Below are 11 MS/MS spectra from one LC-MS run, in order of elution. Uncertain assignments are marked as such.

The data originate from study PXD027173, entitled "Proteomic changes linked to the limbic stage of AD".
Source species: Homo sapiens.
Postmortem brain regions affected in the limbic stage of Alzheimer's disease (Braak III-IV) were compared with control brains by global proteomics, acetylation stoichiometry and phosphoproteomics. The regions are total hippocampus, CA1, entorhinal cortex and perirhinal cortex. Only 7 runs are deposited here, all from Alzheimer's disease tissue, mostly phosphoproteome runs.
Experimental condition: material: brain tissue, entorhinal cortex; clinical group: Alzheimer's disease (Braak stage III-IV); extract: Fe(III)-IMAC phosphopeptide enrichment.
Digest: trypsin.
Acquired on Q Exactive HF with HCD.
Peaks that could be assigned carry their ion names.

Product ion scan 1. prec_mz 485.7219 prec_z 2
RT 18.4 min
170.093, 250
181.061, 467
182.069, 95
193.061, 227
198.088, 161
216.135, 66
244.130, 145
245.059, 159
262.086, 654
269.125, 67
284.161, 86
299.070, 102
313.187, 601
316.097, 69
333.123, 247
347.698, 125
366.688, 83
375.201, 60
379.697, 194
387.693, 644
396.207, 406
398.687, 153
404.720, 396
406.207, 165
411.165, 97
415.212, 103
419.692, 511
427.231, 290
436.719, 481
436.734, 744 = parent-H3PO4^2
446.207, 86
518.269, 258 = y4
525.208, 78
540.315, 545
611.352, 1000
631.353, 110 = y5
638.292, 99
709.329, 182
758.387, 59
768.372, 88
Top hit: T[+79.9663]GTLTQNR - 0.45; else TGT[+79.9663]LTQNR - 0.45
These differ only in where the modification sits.

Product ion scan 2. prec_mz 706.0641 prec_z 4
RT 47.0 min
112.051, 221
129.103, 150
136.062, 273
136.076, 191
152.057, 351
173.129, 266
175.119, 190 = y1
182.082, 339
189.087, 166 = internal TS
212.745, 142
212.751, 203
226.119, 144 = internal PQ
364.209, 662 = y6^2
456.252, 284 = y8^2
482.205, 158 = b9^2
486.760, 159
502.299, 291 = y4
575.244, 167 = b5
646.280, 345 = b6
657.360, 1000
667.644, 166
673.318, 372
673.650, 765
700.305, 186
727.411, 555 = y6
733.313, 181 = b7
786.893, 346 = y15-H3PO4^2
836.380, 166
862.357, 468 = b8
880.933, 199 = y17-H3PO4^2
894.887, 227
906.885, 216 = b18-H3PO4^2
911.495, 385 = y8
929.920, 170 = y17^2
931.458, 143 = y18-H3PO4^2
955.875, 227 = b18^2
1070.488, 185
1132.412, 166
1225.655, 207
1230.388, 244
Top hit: SRDESASETSTPSEHS[+79.9663]AAPSPQVEVR - 0.50; else SRDESASETSTPS[+79.9663]EHSAAPSPQVEVR - 0.30; else SRDESASETST[+79.9663]PSEHSAAPSPQVEVR - 0.05
These differ only in where the modification sits.

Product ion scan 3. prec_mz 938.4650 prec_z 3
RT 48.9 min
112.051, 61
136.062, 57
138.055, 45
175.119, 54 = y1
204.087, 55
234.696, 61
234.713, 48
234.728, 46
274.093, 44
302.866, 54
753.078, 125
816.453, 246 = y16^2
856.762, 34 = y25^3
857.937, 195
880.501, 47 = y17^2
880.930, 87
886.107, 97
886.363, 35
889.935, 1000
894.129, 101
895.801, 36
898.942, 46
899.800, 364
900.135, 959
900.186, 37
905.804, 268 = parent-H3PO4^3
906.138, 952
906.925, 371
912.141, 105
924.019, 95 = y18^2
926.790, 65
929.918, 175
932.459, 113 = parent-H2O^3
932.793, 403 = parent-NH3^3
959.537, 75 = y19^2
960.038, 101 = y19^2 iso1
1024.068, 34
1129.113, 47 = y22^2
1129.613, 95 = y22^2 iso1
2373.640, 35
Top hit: ASSGSS[+79.9663]PNQASKPGATLASQPRPPVQGR - 0.30; else ASSGS[+79.9663]SPNQASKPGATLASQPRPPVQGR - 0.10; else AS[+79.9663]SGSSPNQASKPGATLASQPRPPVQGR - 0.10; else ASS[+79.9663]GSSPNQASKPGATLASQPRPPVQGR - 0.10
These differ only in where the modification sits.

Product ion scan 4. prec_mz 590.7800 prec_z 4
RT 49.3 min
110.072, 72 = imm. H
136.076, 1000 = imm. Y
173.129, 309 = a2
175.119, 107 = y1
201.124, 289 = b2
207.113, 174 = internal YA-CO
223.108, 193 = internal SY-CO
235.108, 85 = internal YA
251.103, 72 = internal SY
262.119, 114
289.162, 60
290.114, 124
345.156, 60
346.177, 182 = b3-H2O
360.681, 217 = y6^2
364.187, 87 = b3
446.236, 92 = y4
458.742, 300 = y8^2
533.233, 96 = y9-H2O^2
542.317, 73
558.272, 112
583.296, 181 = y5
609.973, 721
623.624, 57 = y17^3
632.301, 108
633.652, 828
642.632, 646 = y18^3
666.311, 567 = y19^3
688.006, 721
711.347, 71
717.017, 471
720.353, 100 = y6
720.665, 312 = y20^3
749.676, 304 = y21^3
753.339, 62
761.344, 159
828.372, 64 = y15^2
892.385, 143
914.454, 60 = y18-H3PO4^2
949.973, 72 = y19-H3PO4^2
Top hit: LSYAGGRPPSYAGS[+79.9663]PVHHAAER - 0.75; else LSYAGGRPPS[+79.9663]YAGSPVHHAAER - 0.20
These differ only in where the modification sits.

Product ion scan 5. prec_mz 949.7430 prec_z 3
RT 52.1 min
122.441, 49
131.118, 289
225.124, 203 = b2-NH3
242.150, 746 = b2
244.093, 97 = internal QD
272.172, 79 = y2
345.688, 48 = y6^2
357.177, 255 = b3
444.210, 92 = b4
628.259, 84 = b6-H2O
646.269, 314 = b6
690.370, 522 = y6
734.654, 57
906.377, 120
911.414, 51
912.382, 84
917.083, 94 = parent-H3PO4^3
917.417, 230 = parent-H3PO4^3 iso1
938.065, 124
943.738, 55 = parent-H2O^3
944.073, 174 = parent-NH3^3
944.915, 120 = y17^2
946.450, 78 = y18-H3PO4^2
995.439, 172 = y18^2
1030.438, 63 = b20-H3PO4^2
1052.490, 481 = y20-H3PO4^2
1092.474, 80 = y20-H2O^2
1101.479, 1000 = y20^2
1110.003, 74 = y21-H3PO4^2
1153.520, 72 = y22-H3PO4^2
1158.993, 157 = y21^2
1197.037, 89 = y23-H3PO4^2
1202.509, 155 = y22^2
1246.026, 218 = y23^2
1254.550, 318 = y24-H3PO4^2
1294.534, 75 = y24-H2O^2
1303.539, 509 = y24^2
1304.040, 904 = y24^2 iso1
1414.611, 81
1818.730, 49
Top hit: LQDSSDPDTGSEEEGSSRLS[+79.9663]PPHSPR - 0.60; else LQDSSDPDTGSEEEGSS[+79.9663]RLSPPHSPR - 0.10; else LQDSSDPDTGSEEEGS[+79.9663]SRLSPPHSPR - 0.10; else LQDSSDPDTGS[+79.9663]EEEGSSRLSPPHSPR - 0.10
These differ only in where the modification sits.

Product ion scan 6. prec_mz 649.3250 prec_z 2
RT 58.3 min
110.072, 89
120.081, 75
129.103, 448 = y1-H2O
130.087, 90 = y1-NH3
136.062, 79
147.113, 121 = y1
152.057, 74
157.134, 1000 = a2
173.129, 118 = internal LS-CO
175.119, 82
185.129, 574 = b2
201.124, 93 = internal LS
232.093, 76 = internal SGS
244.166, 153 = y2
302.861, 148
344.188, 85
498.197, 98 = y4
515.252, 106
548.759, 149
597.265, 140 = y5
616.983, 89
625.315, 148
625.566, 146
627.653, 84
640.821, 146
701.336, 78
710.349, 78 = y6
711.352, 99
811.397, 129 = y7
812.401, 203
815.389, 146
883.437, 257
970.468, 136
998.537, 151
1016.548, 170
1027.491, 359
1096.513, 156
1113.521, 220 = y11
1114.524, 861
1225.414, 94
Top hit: ALSGSATLVSS[+79.9663]PK - 0.75; else ALSGSATLVS[+79.9663]SPK - 0.25
These differ only in where the modification sits.

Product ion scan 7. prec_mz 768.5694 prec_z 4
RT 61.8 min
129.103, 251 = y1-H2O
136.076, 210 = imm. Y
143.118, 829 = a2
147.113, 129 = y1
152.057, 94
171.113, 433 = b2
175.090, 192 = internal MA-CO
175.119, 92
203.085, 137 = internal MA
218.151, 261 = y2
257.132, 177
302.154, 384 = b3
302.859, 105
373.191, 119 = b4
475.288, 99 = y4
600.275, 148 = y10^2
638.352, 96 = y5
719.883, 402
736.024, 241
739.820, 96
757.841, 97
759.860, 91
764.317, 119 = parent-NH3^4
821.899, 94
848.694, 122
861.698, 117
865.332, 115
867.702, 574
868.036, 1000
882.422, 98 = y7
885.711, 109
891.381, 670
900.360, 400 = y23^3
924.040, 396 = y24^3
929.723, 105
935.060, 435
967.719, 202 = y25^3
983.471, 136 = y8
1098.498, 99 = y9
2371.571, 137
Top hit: GLMAGGRPEGQYS[+79.9663]EDEDTDTDEYKEAK - 0.75; else GLMAGGRPEGQY[+79.9663]SEDEDTDTDEYKEAK - 0.15
These differ only in where the modification sits.

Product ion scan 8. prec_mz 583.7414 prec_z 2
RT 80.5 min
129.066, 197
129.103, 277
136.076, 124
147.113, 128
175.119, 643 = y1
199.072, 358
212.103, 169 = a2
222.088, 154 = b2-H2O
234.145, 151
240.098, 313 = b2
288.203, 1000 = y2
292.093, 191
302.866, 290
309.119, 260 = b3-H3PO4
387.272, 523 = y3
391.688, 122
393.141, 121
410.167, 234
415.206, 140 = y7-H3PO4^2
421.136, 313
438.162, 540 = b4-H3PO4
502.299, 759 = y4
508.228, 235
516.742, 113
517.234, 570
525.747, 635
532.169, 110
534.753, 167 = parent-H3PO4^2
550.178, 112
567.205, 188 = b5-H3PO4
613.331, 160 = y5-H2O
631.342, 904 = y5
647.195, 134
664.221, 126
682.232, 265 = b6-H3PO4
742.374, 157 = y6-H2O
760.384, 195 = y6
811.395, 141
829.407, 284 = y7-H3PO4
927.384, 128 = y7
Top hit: [-17.0265]-QQS[+79.9663]EEDVLR - 0.99
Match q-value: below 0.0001

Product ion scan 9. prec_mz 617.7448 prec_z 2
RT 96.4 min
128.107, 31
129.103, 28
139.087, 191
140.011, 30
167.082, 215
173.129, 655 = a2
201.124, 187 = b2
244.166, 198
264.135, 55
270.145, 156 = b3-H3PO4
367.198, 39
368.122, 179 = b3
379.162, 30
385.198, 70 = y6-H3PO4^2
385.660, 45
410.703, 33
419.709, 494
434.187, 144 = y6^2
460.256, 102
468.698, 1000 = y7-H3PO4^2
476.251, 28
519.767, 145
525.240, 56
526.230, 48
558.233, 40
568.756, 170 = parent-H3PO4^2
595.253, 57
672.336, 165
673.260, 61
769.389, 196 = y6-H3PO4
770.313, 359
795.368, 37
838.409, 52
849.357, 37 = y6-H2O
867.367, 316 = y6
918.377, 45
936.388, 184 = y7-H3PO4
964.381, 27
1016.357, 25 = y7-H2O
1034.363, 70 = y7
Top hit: LSS[+79.9663]RHT[+79.9663]M[+15.9949]AR - 0.65; else LSS[+79.9663]HRT[+79.9663]M[+15.9949]AR - 0.05
These differ by one swap of neighbours.

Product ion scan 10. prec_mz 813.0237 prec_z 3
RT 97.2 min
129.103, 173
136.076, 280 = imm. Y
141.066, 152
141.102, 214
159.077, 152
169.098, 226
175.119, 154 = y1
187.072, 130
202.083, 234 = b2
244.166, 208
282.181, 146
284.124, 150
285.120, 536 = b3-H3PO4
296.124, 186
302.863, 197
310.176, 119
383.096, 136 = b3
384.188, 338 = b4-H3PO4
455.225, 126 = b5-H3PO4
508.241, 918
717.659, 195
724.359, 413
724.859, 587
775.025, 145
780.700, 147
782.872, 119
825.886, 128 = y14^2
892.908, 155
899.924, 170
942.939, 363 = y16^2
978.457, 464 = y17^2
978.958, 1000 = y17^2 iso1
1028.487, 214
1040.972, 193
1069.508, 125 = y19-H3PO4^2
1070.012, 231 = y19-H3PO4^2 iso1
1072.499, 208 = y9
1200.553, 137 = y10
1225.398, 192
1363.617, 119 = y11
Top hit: SNT[+79.9663]VASFSSLYQSSC[+57.0215]QGQLHR - 0.85; else S[+79.9663]NTVASFSSLYQSSC[+57.0215]QGQLHR - 0.05
These differ only in where the modification sits.
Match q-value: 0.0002

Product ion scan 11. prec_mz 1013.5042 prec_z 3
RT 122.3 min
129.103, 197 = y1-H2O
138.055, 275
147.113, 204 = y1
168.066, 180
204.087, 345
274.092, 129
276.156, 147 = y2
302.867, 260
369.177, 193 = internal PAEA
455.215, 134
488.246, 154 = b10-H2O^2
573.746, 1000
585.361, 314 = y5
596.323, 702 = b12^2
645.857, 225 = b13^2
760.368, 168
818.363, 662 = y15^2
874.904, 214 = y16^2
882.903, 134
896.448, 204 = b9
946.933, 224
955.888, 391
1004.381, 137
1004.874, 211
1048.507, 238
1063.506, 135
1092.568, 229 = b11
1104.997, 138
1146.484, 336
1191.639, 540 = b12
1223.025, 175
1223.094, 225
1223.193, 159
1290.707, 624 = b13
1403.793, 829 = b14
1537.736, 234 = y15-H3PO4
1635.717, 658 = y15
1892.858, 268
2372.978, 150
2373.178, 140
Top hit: ASALSEHISPVVVIPAEASS[+79.9663]PDSEPVLEK - 0.55; else ASALSEHISPVVVIPAEAS[+79.9663]SPDSEPVLEK - 0.25; else ASALSEHISPVVVIPAEASSPDS[+79.9663]EPVLEK - 0.10
These differ only in where the modification sits.